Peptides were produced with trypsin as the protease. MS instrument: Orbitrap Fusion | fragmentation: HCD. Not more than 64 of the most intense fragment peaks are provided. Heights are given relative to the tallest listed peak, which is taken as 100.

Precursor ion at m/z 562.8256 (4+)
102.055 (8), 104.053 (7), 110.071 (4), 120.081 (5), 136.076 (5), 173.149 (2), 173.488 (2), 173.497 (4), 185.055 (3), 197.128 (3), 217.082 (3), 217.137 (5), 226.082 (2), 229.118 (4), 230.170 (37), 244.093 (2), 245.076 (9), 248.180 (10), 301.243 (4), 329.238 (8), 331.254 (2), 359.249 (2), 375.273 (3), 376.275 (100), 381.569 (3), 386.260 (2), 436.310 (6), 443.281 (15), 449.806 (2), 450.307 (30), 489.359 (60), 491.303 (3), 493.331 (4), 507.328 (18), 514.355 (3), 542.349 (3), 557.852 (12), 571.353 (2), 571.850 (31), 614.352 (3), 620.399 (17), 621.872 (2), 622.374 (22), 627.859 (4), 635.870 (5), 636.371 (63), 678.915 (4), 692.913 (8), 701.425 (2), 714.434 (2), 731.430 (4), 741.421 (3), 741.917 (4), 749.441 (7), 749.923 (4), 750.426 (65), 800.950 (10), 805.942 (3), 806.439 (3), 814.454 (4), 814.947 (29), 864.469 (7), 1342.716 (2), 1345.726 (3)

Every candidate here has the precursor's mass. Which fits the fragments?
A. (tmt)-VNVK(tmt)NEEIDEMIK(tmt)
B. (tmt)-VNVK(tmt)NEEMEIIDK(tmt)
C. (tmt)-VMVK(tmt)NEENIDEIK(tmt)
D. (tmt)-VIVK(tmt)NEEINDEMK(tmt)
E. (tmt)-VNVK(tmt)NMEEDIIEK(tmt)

A, sequence (tmt)-VNVK(tmt)NEEIDEMIK(tmt). Compare the matched b and y ions: 15 for A, 9 for B, 3 for C, 4 for D and 6 for E.

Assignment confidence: very strong, 99%
Interpreted peaks: 102.055 imm(E), 104.053 imm(M), 217.082 DE-28 internal, 226.082 NE-18 internal, 229.118 ID internal, 230.170 cleaved tag, 244.093 NE internal, 245.076 DE internal, 301.243 a1, 329.238 b1, 359.249 y1-17, 376.275 y1, 443.281 b2, 450.307 b4^2+, 489.359 y2, 507.328 b5^2+, 514.355 a3, 542.349 b3, 571.850 b6^2+, 620.399 y3, 627.859 b7-17^2+, 636.371 b7^2+, 692.913 b8^2+, 731.430 y4-18, 741.421 b9-18^2+, 741.917 b9-17^2+, 749.441 y4, 750.426 b9^2+, 805.942 b10-18^2+, 806.439 b10-17^2+, 814.947 b10^2+, 864.469 y5